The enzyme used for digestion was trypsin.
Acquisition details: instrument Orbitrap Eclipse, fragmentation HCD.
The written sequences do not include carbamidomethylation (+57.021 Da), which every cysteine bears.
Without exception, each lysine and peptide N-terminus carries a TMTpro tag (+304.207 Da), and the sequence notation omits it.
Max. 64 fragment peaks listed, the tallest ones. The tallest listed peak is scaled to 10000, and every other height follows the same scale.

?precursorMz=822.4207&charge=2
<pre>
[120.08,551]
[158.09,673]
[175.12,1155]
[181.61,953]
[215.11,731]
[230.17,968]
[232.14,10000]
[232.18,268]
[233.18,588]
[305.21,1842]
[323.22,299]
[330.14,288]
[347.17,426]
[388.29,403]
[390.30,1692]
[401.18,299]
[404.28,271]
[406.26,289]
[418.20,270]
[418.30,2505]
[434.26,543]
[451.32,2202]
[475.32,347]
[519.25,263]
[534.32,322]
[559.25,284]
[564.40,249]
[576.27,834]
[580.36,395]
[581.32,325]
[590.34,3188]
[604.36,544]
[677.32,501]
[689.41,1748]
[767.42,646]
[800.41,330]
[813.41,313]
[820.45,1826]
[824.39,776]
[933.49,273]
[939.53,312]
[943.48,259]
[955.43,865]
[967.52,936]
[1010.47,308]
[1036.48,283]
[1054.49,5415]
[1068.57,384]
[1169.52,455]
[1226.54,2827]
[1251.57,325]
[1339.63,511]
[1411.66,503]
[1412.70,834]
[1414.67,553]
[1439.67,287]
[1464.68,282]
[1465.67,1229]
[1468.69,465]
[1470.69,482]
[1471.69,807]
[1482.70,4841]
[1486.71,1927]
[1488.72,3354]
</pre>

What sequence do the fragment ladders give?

Given a precursor m/z of 822.4207 and a charge of 2+, the neutral mass equals 1642.827 Da.

The y ions, taken from the C-terminus, build up from water plus a proton (19.018):
y1 175.12: +156.10 = R
y2 232.14: +57.02 = G
y3 347.17: +115.03 = D
y4 418.20: +71.03 = A
y5 519.25: +101.05 = T
y6 576.27: +57.02 = G
y7 677.32: +101.05 = T
y8 824.39: +147.07 = F
y9 955.43: +131.04 = M
y10 1054.49: +99.06 = V
y11 1169.52: +115.03 = D
y12 1226.54: +57.02 = G
Taking the last y ion from MH+ leaves 417.29 = L/I with the terminal +304.21

b-ion series, N-terminus onward, starting at 1.007 (a proton):
b1 418.30: +417.29 = L/I with the terminal +304.21
b2 475.32: +57.02 = G
b3 590.34: +115.02 = D
b4 689.41: +99.07 = V
b5 820.45: +131.04 = M
b6 967.52: +147.07 = F
b7 1068.57: +101.05 = T
b(n) 1412.70: +344.13 = an unread stretch
Mass difference, last b ion to MH+ minus H2O: 213.12 = possibly G + R, or N + V

The spectrum matches IGDVMFTGTADGR, whose calculated mass is 1642.831 Da. Telling L from I takes more than these masses.

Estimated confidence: high, 99%
Ions assigned:
120.08	F immonium
158.09	y1-NH3+
175.12	y1+
215.11	y2-NH3+
232.14	y2+
305.21	tag ion
330.14	y3-NH3+
347.17	y3+
390.30	a1+
401.18	y4-NH3+
418.20	y4+
418.30	b1+
475.32	b2+
519.25	y5+
559.25	y6-NH3+
576.27	y6+
590.34	b3+
677.32	y7+
689.41	b4+
813.41	parent-H2O++
820.45	b5+
824.39	y8+
939.53	a6+
955.43	y9+
967.52	b6+
1036.48	y10-H2O+
1054.49	y10+
1068.57	b7+
1169.52	y11+
1226.54	y12+
1412.70	b11+